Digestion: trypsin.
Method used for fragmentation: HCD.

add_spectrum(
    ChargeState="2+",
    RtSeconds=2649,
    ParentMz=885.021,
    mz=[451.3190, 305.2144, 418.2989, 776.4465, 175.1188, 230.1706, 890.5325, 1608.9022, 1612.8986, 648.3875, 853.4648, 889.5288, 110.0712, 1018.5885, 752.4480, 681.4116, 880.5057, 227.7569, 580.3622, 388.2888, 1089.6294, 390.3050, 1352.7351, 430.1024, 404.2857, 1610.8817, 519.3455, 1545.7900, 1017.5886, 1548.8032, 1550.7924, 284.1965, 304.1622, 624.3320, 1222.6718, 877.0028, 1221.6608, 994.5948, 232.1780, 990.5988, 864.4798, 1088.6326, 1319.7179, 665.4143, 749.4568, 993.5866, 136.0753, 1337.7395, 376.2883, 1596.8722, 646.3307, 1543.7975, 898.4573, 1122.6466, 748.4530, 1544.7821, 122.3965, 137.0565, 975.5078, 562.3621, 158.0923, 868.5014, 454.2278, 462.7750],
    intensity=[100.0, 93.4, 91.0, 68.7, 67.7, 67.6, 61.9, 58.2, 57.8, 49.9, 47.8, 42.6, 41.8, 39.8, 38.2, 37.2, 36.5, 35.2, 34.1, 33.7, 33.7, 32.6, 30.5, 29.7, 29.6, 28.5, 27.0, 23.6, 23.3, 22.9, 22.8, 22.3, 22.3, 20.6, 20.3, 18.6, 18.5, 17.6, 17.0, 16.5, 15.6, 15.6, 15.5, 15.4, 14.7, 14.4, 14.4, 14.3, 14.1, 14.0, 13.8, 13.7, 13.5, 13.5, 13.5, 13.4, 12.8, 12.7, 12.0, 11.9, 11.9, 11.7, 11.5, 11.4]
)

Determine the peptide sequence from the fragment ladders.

With m/z 885.021 and charge 2+, the precursor has a neutral mass of 1768.027 Da.

Reading from the C-terminal end, the y series starts at water plus a proton (19.018):
y1 451.3190: +432.3012 = K(+304.21)
y2 580.3622: +129.0432 = E
y3 681.4116: +101.0494 = T
y4 752.4480: +71.0364 = A
y5 880.5057: +128.0577 = Q
y6 993.5866: +113.0809 = L/I
How far from the last y ion to MH+? 775.45 = an unresolved gap

b series, N-terminal residue first, counted from a proton (1.007):
b1 418.2989: +417.2916 = L/I with the terminal +304.21
b2 519.3455: +101.0466 = T
b3 648.3875: +129.0420 = E
b4 776.4465: +128.0590 = Q
b5 889.5288: +113.0823 = L/I
b6 1017.5886: +128.0598 = Q
b7 1088.6326: +71.0440 = A
From the last b ion up to MH+ less water: 662.39 = an unresolved gap

Peptide matched to the spectrum: [TMTpro]-LTEQLQATEK[TMTpro], computed mass 1768.023 Da. These steps cannot tell L from I.

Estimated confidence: confident
Labelled peaks: {"y1": 451.3190, "y2": 580.3622, "y3": 681.4116, "y4": 752.4480, "y5": 880.5057, "y6": 993.5866, "b1": 418.2989, "b2": 519.3455, "b3": 648.3875, "b4": 776.4465, "b5": 889.5288, "b6": 1017.5886, "b7": 1088.6326, "a1": 390.3050, "a4": 748.4530, "whole tag": 305.2144, "y6 isotope": 994.5948}